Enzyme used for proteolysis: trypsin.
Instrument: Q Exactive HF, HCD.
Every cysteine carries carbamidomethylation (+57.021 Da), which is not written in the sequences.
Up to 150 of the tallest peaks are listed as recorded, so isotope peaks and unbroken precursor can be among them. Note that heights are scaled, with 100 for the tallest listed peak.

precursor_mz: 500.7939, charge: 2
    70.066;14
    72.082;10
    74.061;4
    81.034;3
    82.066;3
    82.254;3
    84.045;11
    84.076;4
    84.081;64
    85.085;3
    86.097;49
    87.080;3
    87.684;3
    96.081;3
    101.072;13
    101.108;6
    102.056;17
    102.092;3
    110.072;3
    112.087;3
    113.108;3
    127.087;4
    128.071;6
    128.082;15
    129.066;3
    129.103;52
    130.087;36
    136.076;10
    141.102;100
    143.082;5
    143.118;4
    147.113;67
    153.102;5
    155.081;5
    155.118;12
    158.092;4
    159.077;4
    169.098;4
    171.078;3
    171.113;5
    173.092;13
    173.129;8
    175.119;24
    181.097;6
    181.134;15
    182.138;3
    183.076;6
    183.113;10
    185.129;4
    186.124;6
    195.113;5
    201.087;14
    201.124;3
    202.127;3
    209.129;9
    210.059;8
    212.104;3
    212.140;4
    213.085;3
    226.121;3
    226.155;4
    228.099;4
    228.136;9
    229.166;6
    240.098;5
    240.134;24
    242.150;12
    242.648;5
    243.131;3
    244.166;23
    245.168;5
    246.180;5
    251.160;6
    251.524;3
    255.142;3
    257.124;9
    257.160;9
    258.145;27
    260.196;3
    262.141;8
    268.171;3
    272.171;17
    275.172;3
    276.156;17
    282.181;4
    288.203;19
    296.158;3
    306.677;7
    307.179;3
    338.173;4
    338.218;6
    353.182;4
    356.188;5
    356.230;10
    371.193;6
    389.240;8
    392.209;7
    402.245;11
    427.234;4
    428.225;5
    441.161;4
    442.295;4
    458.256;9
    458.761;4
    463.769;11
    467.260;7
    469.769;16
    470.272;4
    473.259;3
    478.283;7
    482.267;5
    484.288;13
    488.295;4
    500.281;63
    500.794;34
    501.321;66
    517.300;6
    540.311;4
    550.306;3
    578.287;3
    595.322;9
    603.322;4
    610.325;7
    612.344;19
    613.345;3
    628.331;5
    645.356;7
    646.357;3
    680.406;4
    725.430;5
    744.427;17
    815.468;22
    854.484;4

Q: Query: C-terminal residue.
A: K (lysine).

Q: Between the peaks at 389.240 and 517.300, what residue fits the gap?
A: That is a gap of 128.060, so it matches glutamine (Q) (residue mass 128.059).

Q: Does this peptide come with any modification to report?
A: Negative.

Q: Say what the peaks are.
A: 147.113 is y1 | 276.156 is y2 | 389.240 is y3 | 517.300 is y4 | 645.356 is y5 | 356.230 is b3 | 484.288 is b4 | 242.648 is b4^2 | 612.344 is b5 | 306.677 is b5^2 | 725.430 is b6 | 129.103 is y1-H2O | 130.087 is y1-NH3 | 258.145 is y2-H2O | 628.331 is y5-NH3 | 338.218 is b3-H2O | 467.260 is b4-NH3 | 595.322 is b5-NH3 | 101.108 is a1 | 500.794 is p^2 | 353.182 is int. QLE-H2O | 371.193 is int. QLE | 84.045 is immonium E-H2O | 84.081 is immonium K-NH3 | 86.097 is immonium L/I | 101.072 is immonium Q | 102.056 is immonium E | 85.085 is immonium K-NH3 iso1 | 307.179 is b5^2 iso1 | 613.345 is b5 iso1 | 646.357 is y5 iso1

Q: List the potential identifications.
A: KLNQQLEK (0.99)

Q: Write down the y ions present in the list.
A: y1, y2, y3, y4 and y5.

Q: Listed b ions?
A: b3, b4, b5 and b6.

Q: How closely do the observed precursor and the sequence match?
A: Calculation gives m/z 500.7929, hence an error of +1.9 ppm.